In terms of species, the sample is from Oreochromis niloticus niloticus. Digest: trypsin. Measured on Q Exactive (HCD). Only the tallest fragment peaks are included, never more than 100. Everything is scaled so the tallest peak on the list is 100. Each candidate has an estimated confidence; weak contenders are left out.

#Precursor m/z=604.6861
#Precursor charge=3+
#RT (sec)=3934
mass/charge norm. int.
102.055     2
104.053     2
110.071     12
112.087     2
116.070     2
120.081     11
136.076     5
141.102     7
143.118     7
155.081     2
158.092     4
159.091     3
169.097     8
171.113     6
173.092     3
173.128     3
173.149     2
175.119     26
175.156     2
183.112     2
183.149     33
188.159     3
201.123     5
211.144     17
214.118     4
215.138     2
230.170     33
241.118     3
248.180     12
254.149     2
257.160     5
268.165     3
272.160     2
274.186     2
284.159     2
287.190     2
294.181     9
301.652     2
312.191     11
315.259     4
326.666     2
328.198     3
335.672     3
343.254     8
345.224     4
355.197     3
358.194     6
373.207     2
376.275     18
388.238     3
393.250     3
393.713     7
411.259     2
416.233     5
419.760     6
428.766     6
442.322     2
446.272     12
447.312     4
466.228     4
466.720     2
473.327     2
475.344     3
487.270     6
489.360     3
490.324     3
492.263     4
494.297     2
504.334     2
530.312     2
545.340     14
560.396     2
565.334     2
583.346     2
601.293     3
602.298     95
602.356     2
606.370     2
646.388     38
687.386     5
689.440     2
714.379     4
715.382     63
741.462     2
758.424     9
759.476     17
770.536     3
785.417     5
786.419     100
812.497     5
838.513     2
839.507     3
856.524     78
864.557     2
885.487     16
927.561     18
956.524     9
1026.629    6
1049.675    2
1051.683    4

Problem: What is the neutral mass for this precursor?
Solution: That works out to 1811.036 Da: (m/z − 1.00728) × 3.

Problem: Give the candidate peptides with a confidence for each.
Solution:
  [+229.1629]-GEADLAVAPLTVTAVR 0.99

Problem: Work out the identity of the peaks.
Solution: 102.055 (immonium E) | 112.087 (immonium R-17) | 141.102 (int AP-28) | 143.118 (int AV-28) | 155.081 (int TA-18) | 158.092 (y_1-17) | 169.097 (int AP) | 171.113 (int AV) | 173.092 (int TA) | 173.128 (int TV-28) | 175.119 (y_1) | 183.112 (int TV-18) | 183.149 (int PL-28) | 201.123 (int TV) | 211.144 (int PL) | 215.138 (int LT) | 230.170 (intact tag) | 254.149 (int VTA-18) | 257.160 (y_2-17) | 268.165 (int VAP) | 272.160 (int VTA) | 274.186 (y_2) | 287.190 (b_1) | 294.181 (int PLT-18) | 312.191 (int PLT) | 328.198 (y_3-17) | 345.224 (y_3) | 373.207 (int TVTA) | 388.238 (a_2) | 411.259 (int PLTV) | 416.233 (b_2) | 419.760 (y_8-18^2+) | 428.766 (y_8^2+) | 446.272 (y_4) | 487.270 (b_3) | 545.340 (y_5) | 583.346 (int PLTVTA) | 602.298 (b_4) | 646.388 (y_6) | 687.386 (a_5) | 715.382 (b_5) | 741.462 (y_7-18) | 758.424 (a_6) | 759.476 (y_7) | 786.419 (b_6) | 838.513 (y_8-18) | 856.524 (y_8) | 885.487 (b_7) | 927.561 (y_9) | 956.524 (b_8) | 1026.629 (y_10)

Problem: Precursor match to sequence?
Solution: m/z (calc) = 604.6858; error = +0.5 ppm.

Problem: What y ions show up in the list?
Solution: y1, y2, y3, y4, y5, y6, y7, y8, y9 and y10.